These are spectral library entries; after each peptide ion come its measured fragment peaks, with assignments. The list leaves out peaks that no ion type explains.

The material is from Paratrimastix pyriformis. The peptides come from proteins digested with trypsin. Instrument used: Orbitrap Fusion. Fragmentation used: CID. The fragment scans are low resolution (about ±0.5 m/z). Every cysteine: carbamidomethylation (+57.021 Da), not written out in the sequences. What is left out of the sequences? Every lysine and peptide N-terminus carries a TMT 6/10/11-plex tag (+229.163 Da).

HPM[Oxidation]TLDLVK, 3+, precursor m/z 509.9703
```
347.64;0.093 <b4-H2O++>
356.79;0.158 <b4++>
367.18;0.201 <b1+>
376.32;0.469 <y1+>
404.20;0.114 <b5-H2O++>
413.24;0.265 <b5++>
470.89;1.000 <b6++>
475.28;0.408 <y2+>
476.35;0.078 <y2+ isotope>
503.87;0.325 <parent-H2O+++>
527.24;0.436 <b7++>
576.85;0.328 <b8++>
581.35;0.263 <y8++>
588.29;0.165 <y3+>
703.23;0.285 <y4+>
```
Match confidence: near certain

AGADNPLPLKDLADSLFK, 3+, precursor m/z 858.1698
```
376.27;0.236 <y1+>
523.26;0.127 <y2+>
544.25;0.758 <b4+>
545.29;0.217 <b4+ isotope>
658.28;0.323 <b5+>
659.31;0.077 <b5+ isotope>
718.68;0.165 <b10++>
723.61;1.000 <y4+>
748.18;0.082 <y9++>
755.30;0.126 <b6+>
776.23;0.705 <b11++>
832.92;0.140 <b12++>
838.39;0.159 <y5+>
839.44;0.092 <y5+ isotope>
844.12;0.080 <y11-H2O++>
868.47;0.217 <b7+>
909.53;0.134 <y6+ or y12++>
925.32;0.287 <b14++>
957.99;0.119 <y13++>
969.34;0.098 <b15++>
1015.42;0.796 <y14++>
1022.55;0.278 <y7+>
1023.61;0.161 <y7+ isotope>
1025.75;0.074 <b16++>
1072.89;0.072 <y15++>
1136.62;0.088 <y17++>
1137.56;0.229 <y8+>
```
Match confidence: near certain

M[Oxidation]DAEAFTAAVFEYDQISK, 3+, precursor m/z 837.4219
```
376.30;0.217 <y1+>
463.31;0.406 <y2+>
576.28;0.113 <y3+>
577.17;0.212 <b9++>
626.96;0.272 <b10++>
629.92;0.035 <y8++>
704.42;0.044 <y4+>
705.40;0.020 <y4+ isotope>
763.30;0.034 <b5+>
819.45;0.108 <y5+>
820.49;0.048 <y5+ isotope>
910.45;0.069 <b6+>
911.27;0.033 <b6+ isotope>
982.59;0.088 <y6+>
983.58;0.057 <y6+ isotope>
1011.61;0.024 <b7+>
1024.92;1.000 <b16++>
1067.93;0.082 <b17++ or y17++>
1082.59;0.049 <b8+>
1083.51;0.025 <b8+ isotope>
1111.56;0.052 <y7+>
1112.64;0.035 <y7+ isotope>
1153.55;0.069 <b9+>
1154.58;0.031 <b9+ isotope>
1252.68;0.160 <b10+>
1253.82;0.142 <b10+ isotope>
1258.66;0.055 <y8+>
1259.82;0.044 <y8+ isotope>
1399.72;0.025 <b11+>
1400.77;0.021 <b11+ isotope>
```
Match confidence: near certain

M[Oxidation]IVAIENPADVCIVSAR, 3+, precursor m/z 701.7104
```
246.17;0.287 <y2+>
333.25;0.606 <y3+>
432.25;0.297 <y4+>
544.15;0.388 <y10++>
557.58;0.186 <b8++>
589.16;0.255 <b3+>
601.10;0.316 <y11++>
650.09;0.464 <b10++>
660.22;0.292 <b4+>
773.38;0.385 <b5+>
774.54;0.155 <b5+ isotope>
804.50;0.195 <y7+>
886.38;1.000 <b14++>
902.36;0.362 <b6+>
903.35;0.220 <b6+ isotope>
919.23;0.310 <y8+>
920.42;0.132 <y8+ isotope>
929.35;0.191 <b15++>
1016.57;0.447 <b7+>
1017.73;0.269 <b7+ isotope>
1087.48;0.224 <y10+>
```
Match confidence: near certain

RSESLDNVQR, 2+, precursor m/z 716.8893
```
286.19;0.058 <y2-NH3+>
386.19;0.050 <b1+>
516.16;0.826 <y4+>
517.16;0.096 <y4+ isotope>
602.15;0.188 <b3+>
613.29;0.034 <y5-H2O+>
689.50;0.048 <b4+>
708.00;1.000 <parent-H2O++>
831.11;0.122 <y7+>
899.51;0.063 <b6-H2O+>
900.42;0.088 <b6-NH3+>
917.49;0.845 <b6+>
1029.41;0.089 <y9-H2O+>
1031.47;0.045 <b7+>
1047.58;0.132 <y9+>
1130.67;0.037 <b8+>
1258.78;0.177 <b9+>
```
Match confidence: near certain